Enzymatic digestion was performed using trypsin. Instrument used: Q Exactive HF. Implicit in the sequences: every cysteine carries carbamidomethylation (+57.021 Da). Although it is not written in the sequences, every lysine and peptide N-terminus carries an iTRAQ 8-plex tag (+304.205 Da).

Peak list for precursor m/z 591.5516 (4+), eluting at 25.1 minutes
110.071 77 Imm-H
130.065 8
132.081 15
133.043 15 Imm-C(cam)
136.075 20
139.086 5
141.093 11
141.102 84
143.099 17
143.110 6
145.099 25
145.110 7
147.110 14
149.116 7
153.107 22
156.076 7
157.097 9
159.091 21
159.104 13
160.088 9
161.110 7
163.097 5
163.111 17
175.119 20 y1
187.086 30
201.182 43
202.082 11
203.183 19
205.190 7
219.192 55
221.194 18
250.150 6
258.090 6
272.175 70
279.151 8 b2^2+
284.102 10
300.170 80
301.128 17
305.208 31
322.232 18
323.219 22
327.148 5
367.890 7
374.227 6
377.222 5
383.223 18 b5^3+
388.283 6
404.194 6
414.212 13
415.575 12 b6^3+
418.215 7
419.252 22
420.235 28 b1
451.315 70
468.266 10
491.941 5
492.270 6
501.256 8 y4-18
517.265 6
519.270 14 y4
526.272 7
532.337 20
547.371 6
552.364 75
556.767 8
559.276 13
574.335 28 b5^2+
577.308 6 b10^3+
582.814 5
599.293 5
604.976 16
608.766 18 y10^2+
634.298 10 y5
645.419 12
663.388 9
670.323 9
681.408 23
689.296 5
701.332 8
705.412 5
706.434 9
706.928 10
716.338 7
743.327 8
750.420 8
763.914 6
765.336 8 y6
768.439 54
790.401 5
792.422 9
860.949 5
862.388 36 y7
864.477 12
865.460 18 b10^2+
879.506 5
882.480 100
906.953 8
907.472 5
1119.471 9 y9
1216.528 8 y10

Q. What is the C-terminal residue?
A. R, arginine.

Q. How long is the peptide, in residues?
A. Residue count: 15.

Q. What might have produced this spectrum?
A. DHTGKPPCPMDCAIR
Confidence in the match: near certain, 99%
Competing matches: none

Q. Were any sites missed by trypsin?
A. Missed sites: 0.

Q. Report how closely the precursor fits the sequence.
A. The m/z should be 591.5524 in theory, so the error is -1.4 ppm.

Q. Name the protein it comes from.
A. Pacifastin light chain (C7M84_012148, A0A423SZH0), residues 1201 to 1215.

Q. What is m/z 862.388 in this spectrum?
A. m/z 862.388 represents y7, namely the last 7 residues (PMDCAIR), charge 1+.